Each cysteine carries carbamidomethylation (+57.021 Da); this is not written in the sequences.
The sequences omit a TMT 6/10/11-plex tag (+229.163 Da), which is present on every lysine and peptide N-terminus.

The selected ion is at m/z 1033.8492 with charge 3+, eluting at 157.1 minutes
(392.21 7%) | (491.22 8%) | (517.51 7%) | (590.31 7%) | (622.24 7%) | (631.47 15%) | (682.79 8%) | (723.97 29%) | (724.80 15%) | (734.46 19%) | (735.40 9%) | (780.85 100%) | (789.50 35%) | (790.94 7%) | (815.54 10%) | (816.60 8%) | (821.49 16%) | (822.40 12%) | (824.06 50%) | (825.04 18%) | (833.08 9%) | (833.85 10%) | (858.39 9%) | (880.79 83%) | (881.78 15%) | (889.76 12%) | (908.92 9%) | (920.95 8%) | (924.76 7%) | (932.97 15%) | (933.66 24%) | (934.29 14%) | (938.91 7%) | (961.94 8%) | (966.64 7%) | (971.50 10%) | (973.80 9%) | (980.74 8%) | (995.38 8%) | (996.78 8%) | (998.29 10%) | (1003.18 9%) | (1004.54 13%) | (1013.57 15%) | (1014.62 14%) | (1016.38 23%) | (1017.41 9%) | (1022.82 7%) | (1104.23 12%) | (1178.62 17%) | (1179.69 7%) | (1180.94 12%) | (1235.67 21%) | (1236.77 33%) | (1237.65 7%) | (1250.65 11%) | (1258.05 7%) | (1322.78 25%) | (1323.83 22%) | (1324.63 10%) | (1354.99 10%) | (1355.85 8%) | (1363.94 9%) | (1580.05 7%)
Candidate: GMVNPEFTEETLSISGFPLSGSVVCGR (confident)
Mods: only the fixed ones
Calculated monoisotopic mass: 3098.5256 Da
Precursor mass error: +0.1 ppm
Intensity explained: 46%
Bond coverage: 15 of 26
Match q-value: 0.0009
From protein: Ribosomal RNA small subunit methyltransferase NEP1 (PAPYR_2364, A0ABQ8UUT8)
Residues: 190-216
Organism: Paratrimastix pyriformis
Peptide ends: one end was not made by the enzyme
Order taken from the database: G1-V3, P5-F7, E10-L12, F17-L19, G21-S22, C25-R27
Assignments: b_14-H2O++ = 880.79, b_13-H2O++ = 824.06, b_12++ = 789.50, y_13 = 1322.78, y_18++ = 933.66, y_13 M+1 = 1323.83, y_12 = 1235.67, y_7 = 734.46, y_11 = 1178.62, y_8 = 821.49, y_10-H2O = 1013.57, b_15++ = 932.97, b_4 = 631.47, b_7 = 1004.54, b_14++ = 889.76, b_24++ = 1354.99, y_19++ = 998.29, b_13++ = 833.08, y_7 M+1 = 735.40, y_4 = 491.22, b_3 = 517.51, y_3 = 392.21, y_11 M+1 = 1179.69, y_5 = 590.31

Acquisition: Species: Paratrimastix pyriformis. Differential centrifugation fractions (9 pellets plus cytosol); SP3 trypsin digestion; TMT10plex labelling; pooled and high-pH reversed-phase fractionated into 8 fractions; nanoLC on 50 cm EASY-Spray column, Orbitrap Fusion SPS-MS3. The digesting enzyme was trypsin. Fragmentation: CID; instrument: Orbitrap Fusion. The fragment scans are low resolution (about ±0.5 m/z).